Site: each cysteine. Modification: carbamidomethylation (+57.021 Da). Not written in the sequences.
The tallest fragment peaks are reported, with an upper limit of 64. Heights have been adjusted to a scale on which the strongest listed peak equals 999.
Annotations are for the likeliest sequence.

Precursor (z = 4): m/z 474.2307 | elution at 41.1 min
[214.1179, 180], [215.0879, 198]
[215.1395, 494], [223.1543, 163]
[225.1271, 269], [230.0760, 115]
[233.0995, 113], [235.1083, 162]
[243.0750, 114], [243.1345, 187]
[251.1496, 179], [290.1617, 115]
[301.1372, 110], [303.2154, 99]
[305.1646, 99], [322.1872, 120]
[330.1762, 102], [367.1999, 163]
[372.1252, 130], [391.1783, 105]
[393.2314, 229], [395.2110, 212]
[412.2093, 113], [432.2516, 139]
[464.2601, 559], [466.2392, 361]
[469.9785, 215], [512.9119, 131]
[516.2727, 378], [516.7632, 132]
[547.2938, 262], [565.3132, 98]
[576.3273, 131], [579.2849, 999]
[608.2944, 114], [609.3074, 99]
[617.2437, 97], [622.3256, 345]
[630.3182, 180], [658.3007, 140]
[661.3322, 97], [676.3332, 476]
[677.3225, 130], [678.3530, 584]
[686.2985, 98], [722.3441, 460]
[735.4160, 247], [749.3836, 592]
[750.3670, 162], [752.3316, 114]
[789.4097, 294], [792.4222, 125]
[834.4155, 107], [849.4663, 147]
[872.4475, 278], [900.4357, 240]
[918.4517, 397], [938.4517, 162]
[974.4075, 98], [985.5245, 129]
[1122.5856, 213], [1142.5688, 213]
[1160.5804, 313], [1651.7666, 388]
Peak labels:
mz,ion
215.1395,a2+
225.1271,b2-H2O+
243.1345,b2+
305.1646,y2-NH3+
322.1872,y2+
393.2314,y3+
464.2601,y4+
469.9785,p-NH3++++
512.9119,y13+++
579.2849,y5+
630.3182,y11++
658.3007,b11++
661.3322,y6-NH3+
678.3530,y6+
872.4475,y8+
985.5245,y9+
1122.5856,y10+
1651.7666,y14+
Top candidate: ELDNYHHLGHVDAAFR
Posterior probability: 0.99
Alternative assignments: none
Modified residues: none; Elemental formula: C84H120N26O25; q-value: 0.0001

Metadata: The origin of the sample is Oncorhynchus mykiss. Sample details: material: posterior intestinal mucosa; treatment: mock exposure (sterile tryptic soya broth); time: 3 days post exposure; extract: FASP tryptic digest. Proteins were cut into peptides with trypsin. The instrument was TripleTOF 5600.